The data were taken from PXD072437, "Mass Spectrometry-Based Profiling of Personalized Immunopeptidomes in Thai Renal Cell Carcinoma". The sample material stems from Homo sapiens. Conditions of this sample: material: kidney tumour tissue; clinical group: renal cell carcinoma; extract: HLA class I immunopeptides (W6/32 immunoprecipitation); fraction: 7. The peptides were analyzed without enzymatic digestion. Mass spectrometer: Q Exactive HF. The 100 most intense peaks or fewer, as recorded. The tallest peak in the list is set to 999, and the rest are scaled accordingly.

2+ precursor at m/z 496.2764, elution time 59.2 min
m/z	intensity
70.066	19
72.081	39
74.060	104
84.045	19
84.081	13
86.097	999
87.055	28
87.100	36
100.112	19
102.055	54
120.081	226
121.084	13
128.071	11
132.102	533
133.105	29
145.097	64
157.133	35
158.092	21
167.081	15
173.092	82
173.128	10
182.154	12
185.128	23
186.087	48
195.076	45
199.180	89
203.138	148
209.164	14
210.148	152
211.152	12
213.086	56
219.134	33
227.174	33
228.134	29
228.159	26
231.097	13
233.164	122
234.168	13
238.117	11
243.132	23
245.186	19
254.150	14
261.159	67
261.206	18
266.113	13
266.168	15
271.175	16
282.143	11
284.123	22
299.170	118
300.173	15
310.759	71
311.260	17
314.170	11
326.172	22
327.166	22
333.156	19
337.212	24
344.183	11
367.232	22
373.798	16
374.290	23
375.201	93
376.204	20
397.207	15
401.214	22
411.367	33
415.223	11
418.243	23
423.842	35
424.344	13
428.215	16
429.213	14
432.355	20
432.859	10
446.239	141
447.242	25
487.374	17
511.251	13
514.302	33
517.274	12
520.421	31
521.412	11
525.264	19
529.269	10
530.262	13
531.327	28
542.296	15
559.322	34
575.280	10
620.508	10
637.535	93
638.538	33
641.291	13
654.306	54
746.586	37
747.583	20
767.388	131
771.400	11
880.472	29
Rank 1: FLNAIETAL - 0.99
Molecular formula: C46H74N10O14; Calculated mass: 990.5386 Da; Error: -0.4 ppm; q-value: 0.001; Species: Homo sapiens; Residues whose order the peaks leave open: F1-L2, E6-T7
What each peak is: 74.060 Imm-T; 84.045 Imm-E-H2O; 86.097 Imm-L/I; 87.055 Imm-N; 87.100 Imm-L/I M+1; 102.055 Imm-E; 120.081 Imm-F; 121.084 Imm-F M+1; 132.102 y1; 133.105 y1 M+1; 145.097 int. TA-CO; 158.092 int. NA-CO; 173.092 int. TA; 185.128 y2-H2O; 186.087 int. NA; 203.138 y2; 213.086 int. ET-H2O; 228.134 int. LN; 231.097 int. ET; 233.164 a2; 234.168 a2 M+1; 243.132 int. IE; 261.159 b2; 299.170 int. LNA; 300.173 int. LNA M+1; 314.170 int. AIE; 326.172 int. IET-H2O; 344.183 int. IET; 375.201 b3; 376.204 b3 M+1; 418.243 a4; 428.215 int. NAIE; 429.213 b4-NH3; 446.239 b4; 447.242 b4 M+1; 531.327 a5; 542.296 b5-NH3; 559.322 b5; 771.400 b7-H2O